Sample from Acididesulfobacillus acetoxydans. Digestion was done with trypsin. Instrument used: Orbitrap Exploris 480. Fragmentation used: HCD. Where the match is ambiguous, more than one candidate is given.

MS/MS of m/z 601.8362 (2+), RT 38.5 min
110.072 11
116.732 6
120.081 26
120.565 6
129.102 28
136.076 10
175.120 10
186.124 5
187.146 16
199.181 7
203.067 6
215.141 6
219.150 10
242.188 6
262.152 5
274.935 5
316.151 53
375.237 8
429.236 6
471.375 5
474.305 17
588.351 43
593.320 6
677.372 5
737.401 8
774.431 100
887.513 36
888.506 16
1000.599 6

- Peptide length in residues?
  10 residues long.

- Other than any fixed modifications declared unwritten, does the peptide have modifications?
  None to report.

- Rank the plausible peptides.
  SDLLWNVLSR
Reliability: 0.99

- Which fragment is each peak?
  - 774.43: y_6
- 316.15: b_3
- 588.35: y_5
- 887.51: y_7
- 474.31: y_4
- 175.12: y_1
- 375.24: y_3
- 1000.60: y_8
- 203.07: b_2
- 593.32: precursor-NH3 2+
- 429.24: b_4
- 262.15: y_2

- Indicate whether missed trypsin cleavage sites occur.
  Missed sites: 0.

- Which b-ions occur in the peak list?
  b2, b3 and b4.

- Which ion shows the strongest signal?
  The peak at m/z 774.431 is assigned to y_6, which represents the last 6 residues (WNVLSR), charge 1+.